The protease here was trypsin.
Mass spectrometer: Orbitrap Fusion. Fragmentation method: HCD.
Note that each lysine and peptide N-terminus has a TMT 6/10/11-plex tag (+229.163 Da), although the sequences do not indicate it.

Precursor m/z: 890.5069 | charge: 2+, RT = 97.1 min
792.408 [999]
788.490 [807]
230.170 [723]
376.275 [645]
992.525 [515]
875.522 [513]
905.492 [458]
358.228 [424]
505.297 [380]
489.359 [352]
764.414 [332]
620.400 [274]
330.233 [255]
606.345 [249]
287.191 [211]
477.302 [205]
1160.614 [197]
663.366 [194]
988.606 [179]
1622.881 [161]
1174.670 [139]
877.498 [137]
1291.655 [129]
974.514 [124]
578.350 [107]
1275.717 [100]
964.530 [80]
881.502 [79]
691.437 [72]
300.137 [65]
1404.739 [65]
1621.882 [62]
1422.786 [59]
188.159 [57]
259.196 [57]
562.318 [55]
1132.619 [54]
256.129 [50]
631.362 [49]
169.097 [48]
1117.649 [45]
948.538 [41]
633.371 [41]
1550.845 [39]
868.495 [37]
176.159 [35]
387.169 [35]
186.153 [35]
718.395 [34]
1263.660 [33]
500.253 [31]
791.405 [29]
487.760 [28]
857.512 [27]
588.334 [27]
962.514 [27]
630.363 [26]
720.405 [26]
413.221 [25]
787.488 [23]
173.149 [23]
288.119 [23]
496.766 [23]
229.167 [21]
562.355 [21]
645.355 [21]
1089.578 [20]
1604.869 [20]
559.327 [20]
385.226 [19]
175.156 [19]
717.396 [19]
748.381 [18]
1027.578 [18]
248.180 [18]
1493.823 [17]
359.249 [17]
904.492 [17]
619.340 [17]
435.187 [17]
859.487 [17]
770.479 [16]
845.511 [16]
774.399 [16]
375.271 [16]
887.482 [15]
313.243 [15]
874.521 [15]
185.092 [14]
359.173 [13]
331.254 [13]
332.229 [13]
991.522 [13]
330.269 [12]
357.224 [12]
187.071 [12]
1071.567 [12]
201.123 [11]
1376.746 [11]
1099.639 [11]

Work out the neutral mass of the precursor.
Neutral mass: 1778.999 Da; formula: (m/z − 1.00728) × 2.

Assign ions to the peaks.
internal PA 169.097; internal SP 185.092; internal GE 187.071; internal IS 201.123; tag ion 230.170; internal SPA 256.129; a1 259.196; b1 287.191; internal TGE 288.119; internal PAM 300.137; a2 330.233; b2 358.228; y1-NH3 359.249; y1 376.275; internal SPAM 387.169; internal PAML 413.221; internal FTGE 435.187; a3 477.302; y2 489.359; b3 505.297; y8²⁺ 559.327; a4 578.350; b4-H2O 588.334; b4 606.345; y3 620.400; b5-H2O 645.355; b5 663.366; y4 691.437; a6 764.414; b6-H2O 774.399; y5 788.490; b6 792.408; y6-H2O 857.512; y6 875.522; a7 877.498; parent-H2O²⁺ 881.502; b7-H2O 887.482; b7 905.492; a8 964.530; b8-H2O 974.514; y7 988.606; b8 992.525; b9-H2O 1071.567; b9 1089.578; y8-H2O 1099.639; y8 1117.649; a10 1132.619; b10 1160.614; y9 1174.670; a11 1263.660; y10 1275.717; b11 1291.655; a12 1376.746; b12 1404.739; y11 1422.786; y12 1493.823

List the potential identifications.
1. GAFTGEISPAMLK | 99%